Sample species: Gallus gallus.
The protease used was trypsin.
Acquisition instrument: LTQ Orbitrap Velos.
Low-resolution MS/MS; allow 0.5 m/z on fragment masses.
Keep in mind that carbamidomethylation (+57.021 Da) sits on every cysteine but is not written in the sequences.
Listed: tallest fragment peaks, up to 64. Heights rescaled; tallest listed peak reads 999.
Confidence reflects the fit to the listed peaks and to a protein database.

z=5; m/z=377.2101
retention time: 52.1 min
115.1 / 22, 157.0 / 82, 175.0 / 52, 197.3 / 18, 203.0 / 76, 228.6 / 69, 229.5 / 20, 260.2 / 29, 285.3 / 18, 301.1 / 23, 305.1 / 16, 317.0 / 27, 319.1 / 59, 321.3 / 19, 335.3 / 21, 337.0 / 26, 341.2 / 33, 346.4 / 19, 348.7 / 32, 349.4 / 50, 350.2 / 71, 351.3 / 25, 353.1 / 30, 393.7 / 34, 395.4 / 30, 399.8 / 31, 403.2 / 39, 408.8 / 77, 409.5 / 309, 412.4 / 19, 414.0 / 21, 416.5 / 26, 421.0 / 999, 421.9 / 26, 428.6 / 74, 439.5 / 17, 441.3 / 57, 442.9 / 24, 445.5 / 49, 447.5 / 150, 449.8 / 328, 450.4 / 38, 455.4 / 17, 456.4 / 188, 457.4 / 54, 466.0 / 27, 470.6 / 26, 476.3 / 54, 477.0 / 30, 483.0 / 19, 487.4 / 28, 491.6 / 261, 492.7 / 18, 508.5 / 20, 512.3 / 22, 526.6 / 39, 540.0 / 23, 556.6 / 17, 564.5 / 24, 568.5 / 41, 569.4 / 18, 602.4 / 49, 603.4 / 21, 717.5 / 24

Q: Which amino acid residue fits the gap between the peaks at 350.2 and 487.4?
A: The gap is 137.2, which matches histidine (H), residue mass 137.1.

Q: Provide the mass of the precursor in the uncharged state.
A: Result 1881.014 Da; calc: (m/z − 1.00728) × 5.

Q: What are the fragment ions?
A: 260.2: y2 | 456.4: y4 | 491.6: y9++ | 203.0: b2 | 350.2: b3 | 487.4: b4 | 351.3: b3 M+1 | 457.4: y4 M+1

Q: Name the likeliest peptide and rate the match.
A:
#1 SDFHLFGPPGKKDPVLK (prob. 0.99)

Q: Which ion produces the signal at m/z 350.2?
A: The ion b3 gives the peak at m/z 350.2; it corresponds to the first 3 residues (SDF), charge 1+.

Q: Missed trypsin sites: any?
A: The sequence shows 2: after K11 and K12.

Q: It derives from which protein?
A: Ovotransferrin (P02789), residues 299 to 315; number of other genes with the same peptide: 2.

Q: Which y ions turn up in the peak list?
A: y2, y4 and y9.